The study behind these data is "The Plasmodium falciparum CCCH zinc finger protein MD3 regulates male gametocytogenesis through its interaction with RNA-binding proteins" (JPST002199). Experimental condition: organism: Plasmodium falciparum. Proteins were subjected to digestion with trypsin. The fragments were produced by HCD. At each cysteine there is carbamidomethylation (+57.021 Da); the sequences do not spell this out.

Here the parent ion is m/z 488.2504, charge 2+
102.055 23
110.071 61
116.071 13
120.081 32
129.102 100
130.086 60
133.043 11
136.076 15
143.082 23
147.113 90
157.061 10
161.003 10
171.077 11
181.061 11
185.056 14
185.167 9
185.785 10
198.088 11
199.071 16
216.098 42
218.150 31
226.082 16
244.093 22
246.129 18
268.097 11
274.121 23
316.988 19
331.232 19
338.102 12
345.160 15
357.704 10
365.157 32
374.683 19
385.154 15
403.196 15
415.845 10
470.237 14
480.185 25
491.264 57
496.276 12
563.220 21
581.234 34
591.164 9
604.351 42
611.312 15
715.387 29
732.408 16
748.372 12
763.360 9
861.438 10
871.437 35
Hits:
  NEQICLAK (0.99)
Modifications: only the fixed ones
Theoretical neutral mass: 974.4855 Da
Mass error: +0.7 ppm
Share of listed intensity explained: 45%
Bond coverage: 6 of 7
Peak identities:
y(1)+	147.11
y(2)+	218.15
y(3)+	331.23
y(4)+	491.26
y(5)+	604.35
y(6)+	732.41
b(2)+	244.09
y(1)-H2O+	129.10
y(1)-NH3+	130.09
b(2)-H2O+	226.08
a(2)+	216.10
int. CLA	345.16
imm E	102.06
imm C(cam)	133.04